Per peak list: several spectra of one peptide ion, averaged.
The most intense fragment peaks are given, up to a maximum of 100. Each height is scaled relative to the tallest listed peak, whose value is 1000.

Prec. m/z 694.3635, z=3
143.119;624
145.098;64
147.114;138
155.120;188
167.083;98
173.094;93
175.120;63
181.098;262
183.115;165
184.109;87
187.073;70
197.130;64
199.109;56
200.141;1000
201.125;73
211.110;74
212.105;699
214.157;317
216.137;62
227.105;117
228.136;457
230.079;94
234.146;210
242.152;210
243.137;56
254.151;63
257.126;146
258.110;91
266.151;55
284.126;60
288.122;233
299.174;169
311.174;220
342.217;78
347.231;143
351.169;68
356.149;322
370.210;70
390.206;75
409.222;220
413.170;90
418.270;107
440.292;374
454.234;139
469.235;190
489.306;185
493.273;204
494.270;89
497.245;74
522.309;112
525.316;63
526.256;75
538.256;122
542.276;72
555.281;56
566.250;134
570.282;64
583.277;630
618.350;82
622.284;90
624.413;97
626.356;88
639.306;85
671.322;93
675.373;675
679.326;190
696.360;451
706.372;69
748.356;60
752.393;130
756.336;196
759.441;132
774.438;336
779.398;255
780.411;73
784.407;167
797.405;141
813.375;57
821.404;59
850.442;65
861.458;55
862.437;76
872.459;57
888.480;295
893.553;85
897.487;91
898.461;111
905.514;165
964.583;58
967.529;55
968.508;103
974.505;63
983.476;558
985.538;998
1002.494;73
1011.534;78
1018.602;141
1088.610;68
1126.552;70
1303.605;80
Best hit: [+57.0215]-LGPEEITADIPNVGEAALSK, 98%
Monoisotopic mass: 2080.0688 Da | Backbone bonds with an ion: 16 of 19 | Source protein: DNA-directed RNA polymerase subunit beta (rpoB, P0A8V2) | Protein's organism: Escherichia coli | Order not fixed by the main ion series: L1-G2, P3-E4, A8-D9
Ions assigned: 143.12 [a1], 145.10 [internal TA-CO], 147.11 [y1], 173.09 [internal TA], 184.11 [internal PN-CO], 187.07 [internal AD], 199.11 [internal PE-CO], 200.14 [a2], 201.13 [y4-NH3++], 212.11 [internal PN], 216.14 [y2-H2O], 227.11 [internal PE], 228.14 [b2], 234.15 [y2], 243.14 [internal EI], 258.11 [internal GEA], 284.13 [internal GPE], 288.12 [internal TAD], 311.17 [internal PNV], 347.23 [y3], 356.15 [internal PEE], 413.17 [internal GPEE], 418.27 [y4], 454.23 [b4], 469.24 [internal PEEI], 489.31 [y5], 493.27 [y10++], 497.25 [internal PNVGE], 555.28 [a5], 570.28 [internal PEEIT], 583.28 [b5], 618.35 [y6], 675.37 [y7], 696.36 [b6], 774.44 [y8], 779.40 [b7-H2O], 780.41 [b7-H2O 13C], 797.41 [b7], 850.44 [b8-H2O], 888.48 [y9], 967.53 [y10-H2O], 968.51 [y10-NH3], 983.48 [b9], 985.54 [y10]

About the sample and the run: The origin of the sample is Escherichia coli. The method of fragmentation was HCD.